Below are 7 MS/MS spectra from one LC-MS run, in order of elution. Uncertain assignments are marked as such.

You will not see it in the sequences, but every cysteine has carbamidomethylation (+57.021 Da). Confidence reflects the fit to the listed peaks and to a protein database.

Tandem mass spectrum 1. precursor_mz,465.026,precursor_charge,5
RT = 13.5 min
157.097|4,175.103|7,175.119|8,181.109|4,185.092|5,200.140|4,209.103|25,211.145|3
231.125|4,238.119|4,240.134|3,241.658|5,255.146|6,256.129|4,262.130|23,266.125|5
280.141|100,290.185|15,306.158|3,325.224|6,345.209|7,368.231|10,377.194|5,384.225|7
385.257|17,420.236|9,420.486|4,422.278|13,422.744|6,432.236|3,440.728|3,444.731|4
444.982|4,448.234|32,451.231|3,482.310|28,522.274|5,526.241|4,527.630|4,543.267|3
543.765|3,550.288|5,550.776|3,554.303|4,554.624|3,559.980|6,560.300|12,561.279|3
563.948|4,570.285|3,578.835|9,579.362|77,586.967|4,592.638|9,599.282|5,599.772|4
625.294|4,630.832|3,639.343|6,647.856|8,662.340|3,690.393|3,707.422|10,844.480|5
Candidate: HAAPAPS[Phospho]AKSS[Phospho]PSKHQPPPIR - about even; HAAPAPSAKS[Phospho]S[Phospho]PSKHQPPPIR - about even; HAAPAPS[Phospho]AKS[Phospho]SPSKHQPPPIR - less likely
Organism: Mus musculus | Precursor neutral mass: 2320.094 Da
Explained peaks for the first candidate: 157.097 -> internal-PS-CO | 175.119 -> y1 | 181.109 -> a2 | 185.092 -> internal-PS | 200.140 -> internal-AK | 209.103 -> b2 | 211.145 -> internal-PI | 240.134 -> internal-AAP | 241.658 -> y4++ | 262.130 -> b3-H2O | 266.125 -> internal-HQ | 280.141 -> b3 | 290.185 -> y5++ | 368.231 -> y3-NH3 | 377.194 -> b4 | 385.257 -> y3 | 420.236 -> a5 | 422.744 -> y7++ | 448.234 -> b5 | 482.310 -> y4 | 578.835 -> y10++ | 579.362 -> y5 | 625.294 -> y16+++ | 662.340 -> y11++ | 690.393 -> y6-NH3 | 707.422 -> y6 | 844.480 -> y7

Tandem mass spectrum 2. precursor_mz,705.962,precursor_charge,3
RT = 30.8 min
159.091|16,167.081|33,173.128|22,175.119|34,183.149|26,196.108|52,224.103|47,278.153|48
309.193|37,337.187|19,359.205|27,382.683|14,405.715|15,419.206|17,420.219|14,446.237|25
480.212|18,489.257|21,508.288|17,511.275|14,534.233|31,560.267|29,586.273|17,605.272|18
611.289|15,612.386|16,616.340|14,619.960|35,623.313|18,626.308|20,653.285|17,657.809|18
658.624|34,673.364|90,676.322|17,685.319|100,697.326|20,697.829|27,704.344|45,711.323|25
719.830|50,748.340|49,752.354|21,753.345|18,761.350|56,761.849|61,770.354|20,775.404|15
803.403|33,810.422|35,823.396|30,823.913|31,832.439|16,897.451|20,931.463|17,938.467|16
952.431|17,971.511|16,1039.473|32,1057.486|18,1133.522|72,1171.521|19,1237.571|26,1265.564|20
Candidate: TS[Phospho]PLTS[Phospho]PTNCSHGGLSPSR - highly likely; T[Phospho]SPLTS[Phospho]PTNCSHGGLSPSR - less likely
Modifications: phosphorylation on S2 and phosphorylation on S6 | Molecular formula: C79H132N26O36P2S | Bond coverage: 10 of 18 | Organism: Mus musculus | Precursor neutral mass: 2114.864 Da
Explained peaks for the first candidate: 175.119 -> y1 | 337.187 -> y7++ | 359.205 -> y3 | 405.715 -> y8++ | 446.237 -> y4 | 586.273 -> y11++ | 616.340 -> y6 | 673.364 -> y7 | 685.319 -> y13++ | 719.830 -> y14-H3PO4++ | 770.354 -> y15-H3PO4++ | 810.422 -> y8 | 897.451 -> y9 | 1039.473 -> y10-H2O | 1057.486 -> y10 | 1171.521 -> y11
Looks chimeric with: RFDDAVVQSDMK [z=2] - 278.153 -> y2 | 419.206 -> b3 | 480.212 -> y4 | 534.233 -> b4 | 605.272 -> b5 | 803.403 -> b7 | 931.463 -> b8 | 1133.522 -> b10

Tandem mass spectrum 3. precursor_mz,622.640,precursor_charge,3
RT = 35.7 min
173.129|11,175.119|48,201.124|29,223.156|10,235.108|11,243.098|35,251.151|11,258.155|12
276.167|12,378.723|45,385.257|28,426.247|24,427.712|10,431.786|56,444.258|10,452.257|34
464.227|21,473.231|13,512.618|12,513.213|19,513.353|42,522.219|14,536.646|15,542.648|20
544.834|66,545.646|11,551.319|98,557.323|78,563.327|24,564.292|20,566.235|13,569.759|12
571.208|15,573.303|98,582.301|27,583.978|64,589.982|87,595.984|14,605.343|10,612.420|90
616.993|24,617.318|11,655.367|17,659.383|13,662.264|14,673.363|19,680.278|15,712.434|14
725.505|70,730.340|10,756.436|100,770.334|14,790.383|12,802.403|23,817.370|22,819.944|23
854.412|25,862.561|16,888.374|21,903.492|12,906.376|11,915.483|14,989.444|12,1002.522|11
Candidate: RTSVS[Phospho]S[Phospho]PEHLVKPLR - more likely than not; RTS[Phospho]VSS[Phospho]PEHLVKPLR - less likely
Organism: Mus musculus | Precursor neutral mass: 1864.898 Da
Explained peaks for the first candidate: 175.119 -> y1 | 258.155 -> b2 | 385.257 -> y3 | 426.247 -> b4-H2O | 431.786 -> y7++ | 444.258 -> b4 | 513.353 -> y4 | 522.219 -> b9-H3PO4++ | 544.834 -> y9++ | 571.208 -> b9++ | 589.982 -> precursor-H3PO4+++ | 612.420 -> y5 | 680.278 -> b6-H3PO4 | 725.505 -> y6 | 862.561 -> y7 | 906.376 -> b8-H3PO4

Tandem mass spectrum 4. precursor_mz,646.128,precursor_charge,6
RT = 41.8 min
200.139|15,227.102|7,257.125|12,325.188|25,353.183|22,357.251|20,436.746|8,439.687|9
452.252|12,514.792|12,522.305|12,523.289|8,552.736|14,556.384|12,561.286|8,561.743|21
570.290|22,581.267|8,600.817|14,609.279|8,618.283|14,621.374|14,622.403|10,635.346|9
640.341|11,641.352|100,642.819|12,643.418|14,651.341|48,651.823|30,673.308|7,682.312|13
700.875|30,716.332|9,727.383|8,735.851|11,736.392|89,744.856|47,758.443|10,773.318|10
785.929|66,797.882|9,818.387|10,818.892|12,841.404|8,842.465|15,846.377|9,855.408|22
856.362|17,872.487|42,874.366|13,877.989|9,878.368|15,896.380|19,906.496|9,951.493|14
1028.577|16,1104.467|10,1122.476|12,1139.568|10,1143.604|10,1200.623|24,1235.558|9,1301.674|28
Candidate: EKEDAHADPEIQPMKEDDGTFGEYSDAEDHKPLK - highly likely
Modifications: none | Molecular formula: C165H247N43O63S | Bond coverage: 10 of 33 | Organism: Mus musculus | Precursor neutral mass: 3870.724 Da
Explained peaks: 357.251 -> y3 | 439.687 -> b8-H2O++ | 552.736 -> b10-H2O++ | 561.286 -> y10-H2O++ | 561.743 -> b10++ | 570.290 -> y10++ | 609.279 -> b11-H2O++ | 618.283 -> b11++ | 622.403 -> y5 | 642.819 -> y11-H2O++ | 651.823 -> y11++ | 673.308 -> b12-H2O++ | 682.312 -> b12++ | 735.851 -> y13-H2O++ | 744.856 -> y13++ | 818.387 -> y14++ | 818.892 -> y14++ 13C | 878.368 -> b8-H2O | 896.380 -> b8 | 1104.467 -> b10-H2O | 1122.476 -> b10 | 1139.568 -> y10 | 1235.558 -> b11

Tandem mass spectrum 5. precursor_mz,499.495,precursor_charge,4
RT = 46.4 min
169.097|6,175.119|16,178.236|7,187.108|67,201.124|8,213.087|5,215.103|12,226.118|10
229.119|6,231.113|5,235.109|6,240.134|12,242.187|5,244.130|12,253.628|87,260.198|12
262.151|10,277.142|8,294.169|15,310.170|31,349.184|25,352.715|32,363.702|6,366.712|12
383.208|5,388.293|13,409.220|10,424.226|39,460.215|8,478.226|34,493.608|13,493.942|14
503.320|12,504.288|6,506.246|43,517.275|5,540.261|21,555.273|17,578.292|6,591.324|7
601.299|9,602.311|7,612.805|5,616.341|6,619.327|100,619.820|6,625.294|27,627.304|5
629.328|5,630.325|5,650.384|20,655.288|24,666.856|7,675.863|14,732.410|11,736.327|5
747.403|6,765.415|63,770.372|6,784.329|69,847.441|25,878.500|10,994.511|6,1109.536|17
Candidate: EKADAVHLFSGSQFESSR - highly likely
Modifications: none | Molecular formula: C86H131N25O30 | Bond coverage: 6 of 17 | Organism: Mus musculus | Precursor neutral mass: 1993.951 Da
Explained peaks: 175.119 -> y1 | 240.134 -> b2-H2O | 262.151 -> y2 | 349.184 -> y3 | 460.215 -> y4-H2O | 478.226 -> y4 | 578.292 -> b11++ | 612.805 -> b12-H2O++ | 625.294 -> y5 | 736.327 -> y6-NH3
Looks chimeric with: HRPDLIDFDKLK [z=3] - 260.198 -> y2 | 294.169 -> b2 | 388.293 -> y3 | 503.320 -> y4 | 506.246 -> b4 | 619.327 -> b5 | 650.384 -> y5 | 765.415 -> y6 | 847.441 -> b7 | 878.500 -> y7 | 994.511 -> b8 | 1109.536 -> b9

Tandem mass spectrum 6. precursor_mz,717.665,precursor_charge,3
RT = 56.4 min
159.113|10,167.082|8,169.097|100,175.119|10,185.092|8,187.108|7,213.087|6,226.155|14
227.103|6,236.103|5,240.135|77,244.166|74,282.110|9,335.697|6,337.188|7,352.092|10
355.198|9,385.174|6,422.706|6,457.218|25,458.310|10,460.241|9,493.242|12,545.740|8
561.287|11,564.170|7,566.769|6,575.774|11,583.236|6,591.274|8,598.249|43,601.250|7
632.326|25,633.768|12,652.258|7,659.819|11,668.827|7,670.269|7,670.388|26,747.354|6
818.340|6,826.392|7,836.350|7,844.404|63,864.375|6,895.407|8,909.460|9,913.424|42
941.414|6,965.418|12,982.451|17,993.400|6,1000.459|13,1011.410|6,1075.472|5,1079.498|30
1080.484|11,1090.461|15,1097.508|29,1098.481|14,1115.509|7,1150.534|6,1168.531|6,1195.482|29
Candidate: SVSYHLS[Phospho]PEENSAPDALVR - about even; SVSYHLSPEENS[Phospho]APDALVR - less likely
Precursor neutral mass: 2149.973 Da
Explained peaks for the first candidate: 159.113 -> a2 | 169.097 -> b2-H2O | 175.119 -> y1 | 187.108 -> b2 | 335.697 -> y6++ | 458.310 -> y4 | 670.388 -> y6

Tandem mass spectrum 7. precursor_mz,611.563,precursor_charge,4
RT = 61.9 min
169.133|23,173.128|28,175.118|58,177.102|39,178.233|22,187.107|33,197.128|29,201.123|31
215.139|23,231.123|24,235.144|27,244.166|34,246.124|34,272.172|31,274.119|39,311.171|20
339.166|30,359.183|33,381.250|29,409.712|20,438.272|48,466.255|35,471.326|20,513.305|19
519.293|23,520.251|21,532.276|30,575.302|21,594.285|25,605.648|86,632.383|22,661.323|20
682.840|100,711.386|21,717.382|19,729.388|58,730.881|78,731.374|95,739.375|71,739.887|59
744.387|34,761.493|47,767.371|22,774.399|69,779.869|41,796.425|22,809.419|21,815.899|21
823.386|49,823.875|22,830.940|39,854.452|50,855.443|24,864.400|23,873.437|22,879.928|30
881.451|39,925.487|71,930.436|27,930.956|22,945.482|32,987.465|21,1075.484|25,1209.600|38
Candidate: VSIGNITLSPAVSRHS[Phospho]PVQMNR - more likely than not; VSIGNITLSPAVS[Phospho]RHSPVQMNR - less likely; VSIGNITLS[Phospho]PAVSRHSPVQMNR - less likely
Organism: Mus musculus | Precursor neutral mass: 2442.223 Da
Explained peaks for the first candidate: 175.118 -> y1 | 187.107 -> b2 | 520.251 -> y13+++ | 730.881 -> y13-H3PO4++ | 744.387 -> y6 | 774.399 -> y14-H3PO4++ | 779.869 -> y13++ | 823.386 -> y14++ | 830.940 -> y15-H3PO4++ | 879.928 -> y15++ | 881.451 -> y16-H3PO4++ | 930.436 -> y16++

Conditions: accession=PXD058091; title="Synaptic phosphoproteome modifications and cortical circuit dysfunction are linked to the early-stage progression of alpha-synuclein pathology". The analysed material came from Mus musculus. Enzyme used for proteolysis: trypsin. Note that the data were acquired on Orbitrap Fusion Lumos with HCD fragmentation.